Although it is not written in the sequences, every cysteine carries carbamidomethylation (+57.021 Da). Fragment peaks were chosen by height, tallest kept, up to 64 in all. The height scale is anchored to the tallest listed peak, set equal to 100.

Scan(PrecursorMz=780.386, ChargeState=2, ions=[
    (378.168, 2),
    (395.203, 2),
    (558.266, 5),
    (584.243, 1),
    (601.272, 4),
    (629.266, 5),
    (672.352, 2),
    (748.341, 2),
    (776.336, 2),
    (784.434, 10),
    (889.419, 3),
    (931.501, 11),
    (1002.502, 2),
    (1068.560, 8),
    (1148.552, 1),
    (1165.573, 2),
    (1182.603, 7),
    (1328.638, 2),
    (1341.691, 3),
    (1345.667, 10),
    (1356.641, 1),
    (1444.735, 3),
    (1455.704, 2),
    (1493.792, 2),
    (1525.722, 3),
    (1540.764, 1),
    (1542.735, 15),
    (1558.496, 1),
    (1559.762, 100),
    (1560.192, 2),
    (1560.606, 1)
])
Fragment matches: 395.20 (y3), 558.27 (y4), 784.43 (y6), 931.50 (y7), 1068.56 (y8), 1182.60 (y9), 1345.67 (y10), 1444.74 (y11), 378.17 (b3), 629.27 (b5), 776.34 (b6), 889.42 (b7), 1002.50 (b8), 1165.57 (b9), 1328.64 (b10), 601.27 (a5), 748.34 (a6), 1559.76 (precursor)
Candidate: DVYNHFLLYYGR [almost certain, 99%]
Calculated mass: 1558.7569 Da
Intensity explained: 84%
Bond coverage: 10 of 11
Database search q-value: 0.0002
Source protein: Transcription elongation factor SPT6 (Supt6h, Q62383)
Location: 462-473
Residues whose order the peaks leave open: G11-R12

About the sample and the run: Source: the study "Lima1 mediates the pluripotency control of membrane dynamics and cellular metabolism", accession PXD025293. Organism: Mus musculus. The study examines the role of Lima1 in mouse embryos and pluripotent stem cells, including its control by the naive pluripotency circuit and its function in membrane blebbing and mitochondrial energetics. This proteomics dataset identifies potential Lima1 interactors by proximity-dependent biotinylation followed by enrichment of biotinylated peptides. Protease used: trypsin. Spectrometer: timsTOF Pro. Fragment m/z values are singly charged equivalents where a charge could be assigned, and as recorded otherwise.